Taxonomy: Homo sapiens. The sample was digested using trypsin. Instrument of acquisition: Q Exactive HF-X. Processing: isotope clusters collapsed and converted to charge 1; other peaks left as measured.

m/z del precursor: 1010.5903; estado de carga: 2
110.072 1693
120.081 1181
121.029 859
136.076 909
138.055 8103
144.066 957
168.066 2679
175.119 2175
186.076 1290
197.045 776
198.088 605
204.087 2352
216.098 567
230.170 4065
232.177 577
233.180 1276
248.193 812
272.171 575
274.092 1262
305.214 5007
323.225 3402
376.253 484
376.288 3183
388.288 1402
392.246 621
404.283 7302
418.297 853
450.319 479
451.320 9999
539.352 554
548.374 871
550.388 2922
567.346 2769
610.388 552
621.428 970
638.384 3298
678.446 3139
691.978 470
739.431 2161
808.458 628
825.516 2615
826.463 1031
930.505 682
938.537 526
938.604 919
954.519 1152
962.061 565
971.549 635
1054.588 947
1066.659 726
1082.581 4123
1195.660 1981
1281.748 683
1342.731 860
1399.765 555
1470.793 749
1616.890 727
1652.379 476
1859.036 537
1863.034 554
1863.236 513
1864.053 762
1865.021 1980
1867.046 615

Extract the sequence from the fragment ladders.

The uncharged mass of the precursor at m/z 1010.5903 (2+) is 2019.166 Da.

Reading the y ions from the C-terminus, with water plus a proton (19.018) as the start:
y1 451.320: +432.302 = K(+304.21)
y2 550.388: +99.068 = V
y3 621.428: +71.040 = A
y4 678.446: +57.018 = G
y5 825.516: +147.070 = F
y6 938.604: +113.088 = L/I
y7 1066.659: +128.055 = Q
y9 1281.748: +215.089 = possibly N + T, or Q + S
y 1616.890: +335.142 = a gap that this step does not resolve
Going from the last y ion to the whole peptide (MH+): 403.28 = V with the terminal +304.21

b ladder, starting at 1.007 for a proton, read from the N-terminus:
b1 404.283: +403.276 = V with the terminal +304.21
b2 567.346: +163.063 = Y
b3 638.384: +71.038 = A
b4 739.431: +101.047 = T
b5 826.463: +87.032 = S
b6 954.519: +128.056 = Q
b7 1082.581: +128.062 = Q
b8 1195.660: +113.079 = L/I
b9 1342.731: +147.071 = F
b10 1399.765: +57.034 = G
b11 1470.793: +71.028 = A
From the last b ion to the whole peptide (MH+, less water): 531.37 = possibly K(+304.21) + V

Peptide match [+304.2071]-VYATSQQIFGAVK[+304.2071]; calc. mass 2019.165 Da. Note that the steps do not separate L from I.

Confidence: confident, 99%
Fragment annotation: 120.081 is F immonium | 136.076 is Y immonium | 198.088 is internal SQ-18 | 216.098 is internal SQ | 305.214 is tag ion | 376.288 is a1 | 404.283 is b1 | 451.320 is y1 | 539.352 is a2 | 550.388 is y2 | 567.346 is b2 | 610.388 is a3 | 621.428 is y3 | 638.384 is b3 | 678.446 is y4 | 739.431 is b4 | 808.458 is b5-18 | 825.516 is y5 | 826.463 is b5 | 938.604 is y6 | 954.519 is b6 | 1054.588 is a7 | 1066.659 is y7 | 1082.581 is b7 | 1195.660 is b8 | 1281.748 is y9 | 1342.731 is b9 | 1399.765 is b10 | 1470.793 is b11 | 1616.890 is y12